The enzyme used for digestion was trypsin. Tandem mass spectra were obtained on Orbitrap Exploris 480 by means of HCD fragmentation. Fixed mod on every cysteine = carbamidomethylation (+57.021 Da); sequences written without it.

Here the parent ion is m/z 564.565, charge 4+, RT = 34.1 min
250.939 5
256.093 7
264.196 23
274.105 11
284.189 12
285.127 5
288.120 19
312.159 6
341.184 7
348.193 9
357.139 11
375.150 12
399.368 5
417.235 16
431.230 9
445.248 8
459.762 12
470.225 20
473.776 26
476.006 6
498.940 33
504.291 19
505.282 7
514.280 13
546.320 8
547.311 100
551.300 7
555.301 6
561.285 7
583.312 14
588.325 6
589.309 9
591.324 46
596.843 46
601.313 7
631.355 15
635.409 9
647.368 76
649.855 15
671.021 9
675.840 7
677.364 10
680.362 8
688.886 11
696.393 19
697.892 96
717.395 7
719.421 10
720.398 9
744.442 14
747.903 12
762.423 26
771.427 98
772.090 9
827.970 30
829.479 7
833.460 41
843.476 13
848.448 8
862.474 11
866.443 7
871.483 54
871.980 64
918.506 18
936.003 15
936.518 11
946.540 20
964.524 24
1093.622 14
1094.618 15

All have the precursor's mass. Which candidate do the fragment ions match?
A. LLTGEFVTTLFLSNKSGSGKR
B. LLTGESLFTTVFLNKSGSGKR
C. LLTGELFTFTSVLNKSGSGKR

LLTGESLFTTVFLNKSGSGKR, option B. Tally of matched b and y ions: 11 for A, 19 for B and 11 for C.

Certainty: near certain, 99%
Fragment assignments: internal GES-H2O 256.093; internal GES 274.105; internal TGE 288.120; internal SLF 348.193; internal TGES 375.150; y8 2+ 417.235; y9 2+ 473.776; y5 504.291; b5 514.280; y10 2+ 547.311; b6-H2O 583.312; y11-NH3 2+ 588.325; y6 591.324; y11 2+ 596.843; b6 601.313; y12 2+ 647.368; y13-H2O 2+ 688.886; b7-H2O 696.393; y13 2+ 697.892; y7 719.421; y14-H2O 2+ 762.423; y14 2+ 771.427; y15 2+ 827.970; y8 833.460; b8-H2O 843.476; y16-H2O 2+ 862.474; y16 2+ 871.483; y16 2+ 13C 871.980; y17 2+ 936.003; y9 946.540; y18 2+ 964.524; y10 1093.622; y10 13C 1094.618